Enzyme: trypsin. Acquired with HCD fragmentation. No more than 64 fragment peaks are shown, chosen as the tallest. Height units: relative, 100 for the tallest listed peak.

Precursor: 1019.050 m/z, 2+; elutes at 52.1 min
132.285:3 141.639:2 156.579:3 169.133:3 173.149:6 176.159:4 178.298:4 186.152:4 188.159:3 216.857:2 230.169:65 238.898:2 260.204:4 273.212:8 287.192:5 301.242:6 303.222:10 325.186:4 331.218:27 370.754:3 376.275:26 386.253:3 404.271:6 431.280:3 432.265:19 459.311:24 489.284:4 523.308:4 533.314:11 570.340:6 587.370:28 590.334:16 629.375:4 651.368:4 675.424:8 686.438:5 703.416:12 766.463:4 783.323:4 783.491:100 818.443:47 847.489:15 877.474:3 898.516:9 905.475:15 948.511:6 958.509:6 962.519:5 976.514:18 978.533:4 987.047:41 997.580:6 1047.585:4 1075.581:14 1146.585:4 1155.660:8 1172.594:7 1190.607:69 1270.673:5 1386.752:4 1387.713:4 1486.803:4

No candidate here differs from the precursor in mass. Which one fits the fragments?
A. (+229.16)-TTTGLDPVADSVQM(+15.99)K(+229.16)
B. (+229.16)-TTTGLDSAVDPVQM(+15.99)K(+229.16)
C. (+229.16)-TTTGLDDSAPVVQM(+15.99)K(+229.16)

Candidate B. Match counts for b and y ions: 10 for A, 15 for B and 10 for C.

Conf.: 99%
Fragment annotation: whole tag 230.169 | a1 303.222 | internal PVQ 325.186 | b1 331.218 | y1 376.275 | a2 404.271 | b2 432.265 | y2-CH4SO 459.311 | y2 523.308 | b3 533.314 | y3-CH4SO 587.370 | b4 590.334 | y3 651.368 | a5 675.424 | y4-CH4SO 686.438 | b5 703.416 | y5-CH4SO 783.491 | b6 818.443 | y5 847.489 | y6-CH4SO 898.516 | b7 905.475 | a8 948.511 | b8-H2O 958.509 | y6 962.519 | b8 976.514 | precursor-CH4SO^2 987.047 | y7-CH4SO 997.580 | a9 1047.585 | b9 1075.581 | y9-CH4SO 1155.660 | b10-H2O 1172.594 | b10 1190.607 | y10-CH4SO 1270.673